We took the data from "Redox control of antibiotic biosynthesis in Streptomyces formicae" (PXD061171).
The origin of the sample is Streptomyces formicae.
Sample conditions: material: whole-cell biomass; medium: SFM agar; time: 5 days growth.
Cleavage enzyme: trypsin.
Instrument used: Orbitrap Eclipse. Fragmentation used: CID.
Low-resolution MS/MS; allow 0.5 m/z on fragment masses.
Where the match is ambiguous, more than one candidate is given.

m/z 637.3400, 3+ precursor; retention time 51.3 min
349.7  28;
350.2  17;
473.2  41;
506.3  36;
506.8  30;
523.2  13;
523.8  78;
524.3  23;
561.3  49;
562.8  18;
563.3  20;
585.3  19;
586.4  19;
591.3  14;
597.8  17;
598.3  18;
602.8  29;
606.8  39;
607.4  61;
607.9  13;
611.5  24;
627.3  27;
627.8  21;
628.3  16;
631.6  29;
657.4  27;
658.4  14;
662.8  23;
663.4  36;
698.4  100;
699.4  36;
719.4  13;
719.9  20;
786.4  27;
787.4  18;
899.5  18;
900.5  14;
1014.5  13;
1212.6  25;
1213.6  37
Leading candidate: [TMTpro]-NAAHPTDLEALPNSR
Certainty: 99%
Modifications: a TMTpro tag on the N-terminus
Formula: C75[13C]7H133N23[15N]2O27
Error: +0.2 ppm
Intensity explained: 55%
From protein: Putative esterase (KY5_2483, A0A291Q6Z8)
Location: 237-251
Protein's organism: Streptomyces formicae
Precursor neutral mass: 1908.998 Da
Fragment assignments: b4^2 at 349.7, y4 at 473.2, b7^2 at 506.3, b3 at 561.3, b8^2 at 563.3, y5 at 586.4, y11-18^2 at 597.8, y11^2 at 606.8, b9^2 at 627.3, precursor-18^3 at 631.6, y6 at 657.4, y6 isotope at 658.4, b10^2 at 662.8, b4 at 698.4, b4 isotope at 699.4, b11^2 at 719.4, y7 at 786.4, y7 isotope at 787.4, y8 at 899.5, y9 at 1014.5, y11 at 1212.6